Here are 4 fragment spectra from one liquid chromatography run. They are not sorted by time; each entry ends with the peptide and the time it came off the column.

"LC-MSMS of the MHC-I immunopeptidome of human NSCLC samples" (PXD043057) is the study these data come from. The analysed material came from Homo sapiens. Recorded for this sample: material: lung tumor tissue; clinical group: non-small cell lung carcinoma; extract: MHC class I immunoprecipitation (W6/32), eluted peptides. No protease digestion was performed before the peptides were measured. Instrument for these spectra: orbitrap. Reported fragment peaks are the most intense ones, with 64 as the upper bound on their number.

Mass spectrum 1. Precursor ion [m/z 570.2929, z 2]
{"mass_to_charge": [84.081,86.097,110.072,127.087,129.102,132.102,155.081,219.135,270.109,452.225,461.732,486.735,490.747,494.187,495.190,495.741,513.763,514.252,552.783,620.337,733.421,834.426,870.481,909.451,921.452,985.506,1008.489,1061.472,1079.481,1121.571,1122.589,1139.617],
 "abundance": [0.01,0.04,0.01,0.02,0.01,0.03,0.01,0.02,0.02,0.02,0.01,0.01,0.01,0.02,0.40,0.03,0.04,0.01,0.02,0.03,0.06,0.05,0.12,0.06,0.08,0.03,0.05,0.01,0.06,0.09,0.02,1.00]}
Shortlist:
#1 GPDHLRSASSL - firm
Annotated peaks: 870.48 is y8, 921.45 is b9, 733.42 is y7, 1008.49 is b10, 834.43 is b8, 86.10 is L/I immonium, 620.34 is y6, 985.51 is y9, 495.74 is b10-18^2, 132.10 is y1, 127.09 is a2, 219.14 is y2, 452.23 is b9-18^2, 270.11 is b3, 155.08 is b2, 110.07 is H immonium
Eluted at 35.0 min

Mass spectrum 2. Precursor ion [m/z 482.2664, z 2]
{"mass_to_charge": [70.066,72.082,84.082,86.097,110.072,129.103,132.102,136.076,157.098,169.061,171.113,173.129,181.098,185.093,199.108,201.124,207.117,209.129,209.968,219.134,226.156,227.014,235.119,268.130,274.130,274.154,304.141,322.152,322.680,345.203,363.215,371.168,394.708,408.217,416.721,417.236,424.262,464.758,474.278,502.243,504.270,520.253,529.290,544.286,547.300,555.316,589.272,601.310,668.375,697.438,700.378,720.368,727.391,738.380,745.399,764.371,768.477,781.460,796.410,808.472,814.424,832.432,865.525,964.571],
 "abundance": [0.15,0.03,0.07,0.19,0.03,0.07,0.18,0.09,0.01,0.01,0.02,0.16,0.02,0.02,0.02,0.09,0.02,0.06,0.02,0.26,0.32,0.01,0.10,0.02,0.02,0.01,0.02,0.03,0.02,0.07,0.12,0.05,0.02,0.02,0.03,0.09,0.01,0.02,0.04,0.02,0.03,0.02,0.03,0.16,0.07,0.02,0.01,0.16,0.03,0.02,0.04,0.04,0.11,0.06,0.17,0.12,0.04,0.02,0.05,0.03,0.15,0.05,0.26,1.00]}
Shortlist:
#1 KPHPSPTSL - firm
Annotated peaks: 226.16 is b2, 219.13 is y2, 86.10 is L/I immonium, 132.10 is y1, 745.40 is b7, 814.42 is b8-18, 70.07 is P immonium, 363.22 is b3, 727.39 is b7-18, 235.12 is internal PH, 201.12 is y2-18, 417.24 is y4, 345.20 is b3-18, 84.08 is K-17 immonium, 547.30 is b5, 209.13 is b2-17, 738.38 is y7, 832.43 is b8, 720.37 is y7-18, 529.29 is b5-18, 322.15 is internal HPS, 416.72 is b8^2, 504.27 is y5, 110.07 is H immonium, 304.14 is internal HPS-18, 199.11 is internal PT, 171.11 is internal PT-28, 322.68 is b6^2, 185.09 is internal PS, 181.10 is internal PT-18, 274.15 is b5^2, 157.10 is internal PS-28
Eluted at 28.4 min

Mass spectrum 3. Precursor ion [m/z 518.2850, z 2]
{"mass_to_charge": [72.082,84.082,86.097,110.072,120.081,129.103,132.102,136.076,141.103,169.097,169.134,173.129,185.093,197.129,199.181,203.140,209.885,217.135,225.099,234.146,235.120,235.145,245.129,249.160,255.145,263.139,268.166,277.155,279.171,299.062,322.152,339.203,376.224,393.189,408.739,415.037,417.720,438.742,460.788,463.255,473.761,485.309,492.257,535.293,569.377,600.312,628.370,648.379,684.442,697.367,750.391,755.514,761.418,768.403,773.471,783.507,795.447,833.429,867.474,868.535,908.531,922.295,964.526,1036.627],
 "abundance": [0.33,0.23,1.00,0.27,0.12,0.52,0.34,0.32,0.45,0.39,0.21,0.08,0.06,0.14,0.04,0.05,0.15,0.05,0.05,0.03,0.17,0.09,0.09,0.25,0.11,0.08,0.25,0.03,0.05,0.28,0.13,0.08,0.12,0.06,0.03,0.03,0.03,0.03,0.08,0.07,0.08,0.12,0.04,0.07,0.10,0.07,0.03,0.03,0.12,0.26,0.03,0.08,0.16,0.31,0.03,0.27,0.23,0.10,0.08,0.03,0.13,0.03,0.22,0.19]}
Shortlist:
#1 APVAPHSPFL - firm
Annotated peaks: 86.10 is L/I immonium, 141.10 is a2, 169.10 is b2, 132.10 is y1, 72.08 is V immonium, 768.40 is y7, 110.07 is H immonium, 697.37 is y6, 268.17 is b3, 964.53 is y9, 169.13 is internal PV-28, 235.12 is internal PH, 197.13 is internal PV, 322.15 is internal PHS, 376.22 is y3, 120.08 is F immonium, 245.13 is internal PF, 339.20 is b4, 473.76 is y9-18^2, 867.47 is y8, 463.26 is y4, 600.31 is y5, 393.19 is internal APHS, 185.09 is internal SP, 279.17 is y2, 217.14 is internal PF-28, 225.10 is internal HS, 750.39 is y7-18
Eluted at 70.9 min

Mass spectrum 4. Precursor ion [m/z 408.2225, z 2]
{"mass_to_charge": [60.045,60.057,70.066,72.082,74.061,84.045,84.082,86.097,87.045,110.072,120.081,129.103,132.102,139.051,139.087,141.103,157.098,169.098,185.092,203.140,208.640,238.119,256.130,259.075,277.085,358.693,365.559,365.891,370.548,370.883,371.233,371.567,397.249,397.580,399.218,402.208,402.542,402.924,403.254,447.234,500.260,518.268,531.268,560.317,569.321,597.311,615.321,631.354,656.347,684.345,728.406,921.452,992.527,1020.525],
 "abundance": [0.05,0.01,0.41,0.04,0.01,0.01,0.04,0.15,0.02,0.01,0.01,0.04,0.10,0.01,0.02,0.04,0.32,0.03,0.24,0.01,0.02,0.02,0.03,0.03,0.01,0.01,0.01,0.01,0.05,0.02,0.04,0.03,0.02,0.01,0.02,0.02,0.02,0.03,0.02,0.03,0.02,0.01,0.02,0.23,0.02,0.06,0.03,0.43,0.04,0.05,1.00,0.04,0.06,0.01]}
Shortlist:
#1 SPAGRSGAL - firm
Annotated peaks: 728.41 is y8, 631.35 is y7, 70.07 is P immonium, 157.10 is a2, 185.09 is b2, 560.32 is y6, 86.10 is L/I immonium, 132.10 is y1, 684.35 is b8, 60.05 is a1, 141.10 is internal PA-28, 656.35 is a8, 169.10 is internal PA, 256.13 is b3, 399.22 is precursor-18^2, 238.12 is b3-18, 203.14 is y2
Eluted at 21.4 min